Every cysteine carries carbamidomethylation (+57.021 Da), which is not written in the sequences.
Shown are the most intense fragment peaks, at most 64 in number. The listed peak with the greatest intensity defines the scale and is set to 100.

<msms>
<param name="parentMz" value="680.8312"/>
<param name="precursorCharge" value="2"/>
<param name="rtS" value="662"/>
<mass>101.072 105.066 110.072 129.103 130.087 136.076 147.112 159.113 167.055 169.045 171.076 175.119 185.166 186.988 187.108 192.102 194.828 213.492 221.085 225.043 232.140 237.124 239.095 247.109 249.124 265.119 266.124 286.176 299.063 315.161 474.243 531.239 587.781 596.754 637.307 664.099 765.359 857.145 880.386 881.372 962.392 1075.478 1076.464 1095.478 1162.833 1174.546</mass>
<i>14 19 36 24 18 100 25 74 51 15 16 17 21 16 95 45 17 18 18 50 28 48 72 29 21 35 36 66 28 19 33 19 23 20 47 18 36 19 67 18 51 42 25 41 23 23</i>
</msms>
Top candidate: SVVLSSHQESCK
Match probability: 90%
Mods: only the fixed ones
Precursor mass error: +1.9 ppm
Share of listed intensity explained: 34%
Order not fixed by the main ion series: S5-C11
What each peak is: 101.072 = imm(Q), 110.072 = imm(H), 129.103 = y(1)-18, 130.087 = y(1)-17, 147.112 = y(1), 159.113 = a(2), 187.108 = b(2), 286.176 = b(3), 587.781 = y(10)^2, 637.307 = y(11)^2, 962.392 = y(8), 1075.478 = y(9), 1174.546 = y(10)
Likely interfering peptide: YTSQDQYNQGR (2+, m/z 680.30): 175.119 = y(1), 232.140 = y(2), 265.119 = b(2), 474.243 = y(4), 765.359 = y(6), 880.386 = y(7), 1095.478 = y(9)

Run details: The digesting enzyme was trypsin. Fragmentation by HCD.